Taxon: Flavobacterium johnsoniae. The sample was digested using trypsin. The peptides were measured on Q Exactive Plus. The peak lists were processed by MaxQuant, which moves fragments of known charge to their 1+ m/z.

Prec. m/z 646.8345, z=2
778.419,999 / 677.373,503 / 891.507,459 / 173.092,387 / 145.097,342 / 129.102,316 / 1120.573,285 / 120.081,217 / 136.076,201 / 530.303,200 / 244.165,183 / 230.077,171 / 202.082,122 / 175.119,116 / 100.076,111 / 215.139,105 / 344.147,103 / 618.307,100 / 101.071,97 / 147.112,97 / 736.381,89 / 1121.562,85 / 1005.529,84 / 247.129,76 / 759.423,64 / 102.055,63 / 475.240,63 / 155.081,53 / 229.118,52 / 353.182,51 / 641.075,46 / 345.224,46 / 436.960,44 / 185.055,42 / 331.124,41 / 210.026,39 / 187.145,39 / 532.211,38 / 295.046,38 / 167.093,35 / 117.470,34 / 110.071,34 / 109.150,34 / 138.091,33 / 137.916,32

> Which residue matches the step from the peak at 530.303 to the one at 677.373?
The observed gap, 147.070, agrees with the residue mass of phenylalanine (F), 147.068.

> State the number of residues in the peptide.
It has 12 residues.

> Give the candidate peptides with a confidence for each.
- ATDNLTFNAGLR | 99%

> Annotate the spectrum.
120.081 -> imm F | 145.097 -> a2 | 155.081 -> b2-18 | 173.092 -> b2 | 175.119 -> y1 | 187.145 -> int LT-28 | 202.082 -> int DN-28 | 215.139 -> int LT | 230.077 -> int DN | 331.124 -> int TDN | 345.224 -> y3 | 530.303 -> y5 | 677.373 -> y6 | 778.419 -> y7 | 891.507 -> y8 | 1120.573 -> y10